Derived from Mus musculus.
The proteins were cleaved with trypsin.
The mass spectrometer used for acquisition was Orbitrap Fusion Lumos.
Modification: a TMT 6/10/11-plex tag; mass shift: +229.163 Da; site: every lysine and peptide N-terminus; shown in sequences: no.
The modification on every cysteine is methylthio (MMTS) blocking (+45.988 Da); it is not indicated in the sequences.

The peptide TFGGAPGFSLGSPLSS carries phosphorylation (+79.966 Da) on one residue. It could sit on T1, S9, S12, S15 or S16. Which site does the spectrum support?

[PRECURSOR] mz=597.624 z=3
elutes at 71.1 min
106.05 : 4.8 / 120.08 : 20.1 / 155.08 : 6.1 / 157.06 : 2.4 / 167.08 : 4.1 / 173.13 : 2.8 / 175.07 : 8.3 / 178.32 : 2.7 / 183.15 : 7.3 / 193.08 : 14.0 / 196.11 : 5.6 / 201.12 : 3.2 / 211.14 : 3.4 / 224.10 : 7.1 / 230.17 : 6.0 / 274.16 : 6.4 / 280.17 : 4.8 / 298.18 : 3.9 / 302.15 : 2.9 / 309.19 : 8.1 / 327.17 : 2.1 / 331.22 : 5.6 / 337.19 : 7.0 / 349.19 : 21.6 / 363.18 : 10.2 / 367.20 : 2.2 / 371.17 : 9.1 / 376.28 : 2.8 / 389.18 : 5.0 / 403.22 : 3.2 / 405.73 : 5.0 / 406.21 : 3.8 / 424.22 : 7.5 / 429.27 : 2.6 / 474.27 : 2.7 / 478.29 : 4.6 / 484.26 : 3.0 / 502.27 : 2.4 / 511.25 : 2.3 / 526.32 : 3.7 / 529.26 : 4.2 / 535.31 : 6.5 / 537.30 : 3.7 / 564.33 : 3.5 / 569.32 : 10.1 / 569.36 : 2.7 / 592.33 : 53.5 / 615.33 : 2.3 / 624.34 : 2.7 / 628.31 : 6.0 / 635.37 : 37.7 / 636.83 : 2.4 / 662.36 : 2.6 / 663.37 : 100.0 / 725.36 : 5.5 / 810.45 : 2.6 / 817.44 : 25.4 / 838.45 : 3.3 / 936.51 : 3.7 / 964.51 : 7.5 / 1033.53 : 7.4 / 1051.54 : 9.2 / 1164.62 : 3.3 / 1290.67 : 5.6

b9+ at 1051.54 and b10+ at 1164.62 will fit S12 but will not fit S9. Ion evidence (y2+ at 193.08 and y4+ at 403.22) fits S12, not S15. For y1+ at 106.05, y2+ at 193.08 and y4+ at 403.22, S12 gives a match and placement on S16 gives none. The modification is placed on S12, which gives TFGGAPGFSLGS[+79.9663]PLSS.

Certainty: 99%
What each peak is:
106.05: y1+
120.08: imm. F
155.08: int PG
173.13: int SL-CO
175.07: y2-H2O+
183.15: int PL-CO
193.08: y2+
201.12: int SL
211.14: int PL
230.17: tag ion
280.17: int PLS-H2O
298.18: int PLS
302.15: int PGF
331.22: b1+
389.18: int PGFS
403.22: y4+
478.29: b2+
502.27: int PGFSL
529.26: y6-H3PO4+
535.31: b3+
564.33: a4+
592.33: b4+
635.37: a5+
663.37: b5+
817.44: b7+
936.51: a8+
964.51: b8+
1033.53: b9-H2O+
1051.54: b9+
1164.62: b10+
1290.67: b12-H3PO4+